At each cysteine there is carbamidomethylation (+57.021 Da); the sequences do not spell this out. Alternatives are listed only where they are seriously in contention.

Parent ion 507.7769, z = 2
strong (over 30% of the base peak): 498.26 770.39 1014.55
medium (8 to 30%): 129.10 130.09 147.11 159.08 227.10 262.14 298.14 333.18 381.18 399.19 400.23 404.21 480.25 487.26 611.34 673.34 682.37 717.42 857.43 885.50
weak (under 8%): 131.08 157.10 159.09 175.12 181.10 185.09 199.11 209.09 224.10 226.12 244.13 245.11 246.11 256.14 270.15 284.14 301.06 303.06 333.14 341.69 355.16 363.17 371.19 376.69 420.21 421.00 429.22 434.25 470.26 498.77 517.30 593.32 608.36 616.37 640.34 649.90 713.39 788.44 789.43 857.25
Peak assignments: 147.11 (y1 +K) | 616.37 (y5) | 717.42 (y6 +T) | 885.50 (y8 +PA) | 227.10 (b2 +EP) | 298.14 (b3 +A) | 399.19 (b4 +T) | 640.34 (b6 +IQ) | 129.10 (y1-H2O) | 130.09 (y1-NH3) | 434.25 (y8-H2O²⁺) | 209.09 (b2-H2O) | 381.18 (b4-H2O) | 199.11 (a2) | 270.15 (a3) | 498.77 (precursor-H2O²⁺) | 1014.55 (precursor)
What it could be:
- EPATIQDIK, 75%
- EPATIQIDK, 25%
These differ by one swap of neighbours.
Neutral mass: 1013.539 Da

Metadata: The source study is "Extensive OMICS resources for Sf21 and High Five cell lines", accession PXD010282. The study's record names Spodoptera frugiperda and Trichoplusia ni. Experimental condition: strain: High Five; material: cells; extract: tryptic peptides, high pH reversed-phase prefractionated; method: MaxQuant Andromeda peak list, HCD FTMS. Proteolysis: trypsin. Fragments with a clear isotope pattern were recalculated as singly charged ions.